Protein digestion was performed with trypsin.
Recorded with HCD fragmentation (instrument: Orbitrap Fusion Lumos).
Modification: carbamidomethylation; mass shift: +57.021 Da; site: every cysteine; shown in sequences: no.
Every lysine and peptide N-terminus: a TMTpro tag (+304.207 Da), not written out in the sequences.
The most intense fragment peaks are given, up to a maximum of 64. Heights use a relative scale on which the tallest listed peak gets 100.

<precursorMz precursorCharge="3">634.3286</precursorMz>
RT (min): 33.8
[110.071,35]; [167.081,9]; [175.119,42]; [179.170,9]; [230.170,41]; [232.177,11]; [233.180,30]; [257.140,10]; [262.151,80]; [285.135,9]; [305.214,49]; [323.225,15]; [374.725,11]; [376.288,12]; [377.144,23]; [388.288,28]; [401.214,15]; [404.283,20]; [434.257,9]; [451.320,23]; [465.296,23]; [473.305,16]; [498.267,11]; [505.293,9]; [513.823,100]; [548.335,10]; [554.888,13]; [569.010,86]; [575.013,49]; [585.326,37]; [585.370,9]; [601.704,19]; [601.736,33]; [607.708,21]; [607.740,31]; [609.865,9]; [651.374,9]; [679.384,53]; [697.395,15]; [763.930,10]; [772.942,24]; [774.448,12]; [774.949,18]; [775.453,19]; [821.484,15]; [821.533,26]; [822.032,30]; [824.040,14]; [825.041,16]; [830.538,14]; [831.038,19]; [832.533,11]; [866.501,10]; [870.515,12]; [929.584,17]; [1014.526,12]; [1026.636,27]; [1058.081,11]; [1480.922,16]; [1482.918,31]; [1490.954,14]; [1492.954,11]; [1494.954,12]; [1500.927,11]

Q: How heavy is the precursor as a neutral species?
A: 1899.964 Da; that is (m/z − 1.00728) times 3.

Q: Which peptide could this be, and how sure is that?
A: VS(+79.97)HS(+79.97)PPPKQR
Confidence in the match: 0.99

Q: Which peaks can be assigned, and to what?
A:
ion	m/z
Imm-H	110.071
y1	175.119
whole tag	305.214
a1	376.288
b1	404.283
y5^2+	465.296
b2-H3PO4	473.305
y6^2+	513.823
y7-H3PO4^2+	548.335
y4	832.533
y5	929.584
y6	1026.636

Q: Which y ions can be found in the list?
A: y1, y4, y5 and y6.

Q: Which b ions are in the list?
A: b1.

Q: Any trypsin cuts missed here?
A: The peptide has 1, after K8.